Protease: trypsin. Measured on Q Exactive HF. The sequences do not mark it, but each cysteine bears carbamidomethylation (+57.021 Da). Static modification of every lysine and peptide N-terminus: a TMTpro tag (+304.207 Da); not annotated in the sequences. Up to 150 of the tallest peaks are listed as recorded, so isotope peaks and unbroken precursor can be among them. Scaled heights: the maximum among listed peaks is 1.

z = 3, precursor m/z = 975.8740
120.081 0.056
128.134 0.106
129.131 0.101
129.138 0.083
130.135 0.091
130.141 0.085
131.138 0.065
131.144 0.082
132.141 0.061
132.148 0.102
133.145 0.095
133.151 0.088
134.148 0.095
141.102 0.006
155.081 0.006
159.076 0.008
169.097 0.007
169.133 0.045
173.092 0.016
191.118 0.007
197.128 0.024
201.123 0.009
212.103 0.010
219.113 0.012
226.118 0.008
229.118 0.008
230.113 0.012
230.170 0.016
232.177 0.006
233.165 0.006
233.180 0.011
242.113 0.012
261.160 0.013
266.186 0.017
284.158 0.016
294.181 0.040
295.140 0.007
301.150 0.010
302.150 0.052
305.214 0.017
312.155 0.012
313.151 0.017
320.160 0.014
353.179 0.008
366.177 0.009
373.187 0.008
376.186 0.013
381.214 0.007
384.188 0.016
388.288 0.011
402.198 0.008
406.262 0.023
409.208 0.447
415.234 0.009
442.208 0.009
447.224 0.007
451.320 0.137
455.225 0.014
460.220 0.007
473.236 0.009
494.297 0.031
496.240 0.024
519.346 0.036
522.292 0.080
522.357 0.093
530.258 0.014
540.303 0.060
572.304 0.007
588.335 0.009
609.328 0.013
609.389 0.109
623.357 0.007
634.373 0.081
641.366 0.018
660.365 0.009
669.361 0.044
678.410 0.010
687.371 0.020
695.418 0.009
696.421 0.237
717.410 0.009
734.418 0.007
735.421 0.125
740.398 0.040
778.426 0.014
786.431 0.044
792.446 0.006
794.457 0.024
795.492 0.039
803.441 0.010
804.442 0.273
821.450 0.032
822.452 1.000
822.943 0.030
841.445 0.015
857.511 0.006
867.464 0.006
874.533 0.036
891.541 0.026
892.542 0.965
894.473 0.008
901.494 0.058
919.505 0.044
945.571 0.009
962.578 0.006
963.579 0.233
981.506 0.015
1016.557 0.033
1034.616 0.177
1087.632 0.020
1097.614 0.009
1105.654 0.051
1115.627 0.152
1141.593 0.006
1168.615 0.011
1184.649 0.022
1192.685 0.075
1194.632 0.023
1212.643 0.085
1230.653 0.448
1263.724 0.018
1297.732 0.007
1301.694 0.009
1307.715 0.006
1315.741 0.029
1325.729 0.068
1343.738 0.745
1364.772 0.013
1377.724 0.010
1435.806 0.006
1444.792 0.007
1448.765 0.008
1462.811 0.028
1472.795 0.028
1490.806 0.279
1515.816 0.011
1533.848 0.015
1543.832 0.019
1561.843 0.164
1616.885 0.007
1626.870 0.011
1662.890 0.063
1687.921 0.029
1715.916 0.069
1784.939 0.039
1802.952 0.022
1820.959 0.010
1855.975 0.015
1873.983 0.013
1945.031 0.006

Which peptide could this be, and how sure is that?
1. TIDTSPPVDIFATASAAAPVSSAK	0.99

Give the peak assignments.
120.081: imm F
128.134: reporter
129.131: reporter
129.138: reporter
130.135: reporter
130.141: reporter
131.138: reporter
131.144: reporter
132.141: reporter
132.148: reporter
133.145: reporter
133.151: reporter
134.148: reporter
141.102: int(AP-28)
155.081: int(AT-18)
159.076: int(AS)
169.097: int(AP)
169.133: int(PV-28)
173.092: int(AT)
191.118: int(FA-28)
197.128: int(PV)
201.123: int(ID-28)
212.103: int(ASA-18)
219.113: int(FA)
229.118: int(ID)
230.113: int(ASA)
233.165: int(IF-28)
261.160: int(IF)
284.158: int(PVS)
294.181: int(PPV)
301.150: int(ASAA)
302.150: int(FAT-18)
305.214: intact tag
312.155: int(PVD)
320.160: int(FAT)
376.186: int(DIF)
381.214: int(SPPV)
406.262: b1
409.208: int(PPVD)
447.224: int(DIFA)
451.320: y1
519.346: b2
522.292: int(PPVDI)
522.357: y2
572.304: int(PVDIF)
588.335: y10-17^2
609.389: y3
623.357: y11-18^2
634.373: b3
669.361: int(PPVDIF)
678.410: y4-18
696.421: y4
717.410: b4-18
735.421: b4
794.457: a5
795.492: y5
804.442: b5-18
822.452: b5
874.533: y6-18
892.542: y6
901.494: b6-18
919.505: b6
945.571: y7-18
963.579: y7
1016.557: b7
1034.616: y8
1087.632: a8
1097.614: b8-18
1105.654: y9
1115.627: b8
1192.685: y10
1212.643: b9-18
1230.653: b9
1263.724: y11
1315.741: a10
1325.729: b10-18
1343.738: b10
1364.772: y12
1435.806: y13
1462.811: a11
1472.795: b11-18
1490.806: b11
1533.848: a12
1543.832: b12-18
1561.843: b12
1662.890: b13
1715.916: b14-18
1802.952: b15-18
1820.959: b15
1873.983: b16-18
1945.031: b17-18

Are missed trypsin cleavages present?
Zero.